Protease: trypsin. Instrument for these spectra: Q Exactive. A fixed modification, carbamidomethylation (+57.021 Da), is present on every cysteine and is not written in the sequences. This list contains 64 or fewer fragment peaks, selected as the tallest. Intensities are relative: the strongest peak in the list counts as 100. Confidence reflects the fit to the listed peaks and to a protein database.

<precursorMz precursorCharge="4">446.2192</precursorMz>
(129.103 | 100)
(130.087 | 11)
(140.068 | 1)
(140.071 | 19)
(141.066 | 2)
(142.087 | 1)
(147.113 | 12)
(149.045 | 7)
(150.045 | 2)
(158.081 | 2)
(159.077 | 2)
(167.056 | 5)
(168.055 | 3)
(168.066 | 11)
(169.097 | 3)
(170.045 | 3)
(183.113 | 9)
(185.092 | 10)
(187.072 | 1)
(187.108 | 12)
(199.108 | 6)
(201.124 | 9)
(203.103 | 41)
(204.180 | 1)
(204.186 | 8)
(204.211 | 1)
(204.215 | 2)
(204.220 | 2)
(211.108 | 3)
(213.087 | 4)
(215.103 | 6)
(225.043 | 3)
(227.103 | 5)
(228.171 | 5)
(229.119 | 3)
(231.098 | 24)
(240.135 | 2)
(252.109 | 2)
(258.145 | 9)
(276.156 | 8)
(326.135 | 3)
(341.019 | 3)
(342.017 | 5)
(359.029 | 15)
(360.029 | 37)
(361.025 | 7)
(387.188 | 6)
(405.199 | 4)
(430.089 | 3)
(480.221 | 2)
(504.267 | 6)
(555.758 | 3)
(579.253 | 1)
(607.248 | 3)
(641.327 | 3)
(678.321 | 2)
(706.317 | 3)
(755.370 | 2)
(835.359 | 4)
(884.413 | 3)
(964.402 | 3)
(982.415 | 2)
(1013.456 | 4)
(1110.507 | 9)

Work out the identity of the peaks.
y1 (147.113), y2 (276.156), y3 (405.199), y3^2 (203.103), y4 (504.267), y5 (641.327), y6 (755.370), y7 (884.413), y8 (1013.456), y9 (1110.507), y9^2 (555.758), b2 (231.098), y1-18 (129.103), y1-17 (130.087), y2-18 (258.145), y3-18 (387.188), b2-18 (213.087), internal ENHV (480.221), internal PEENH (607.248), internal PEENHV (706.317)

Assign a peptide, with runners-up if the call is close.
1. TEVDVKPEENHVEEK - 99%

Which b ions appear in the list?
b2.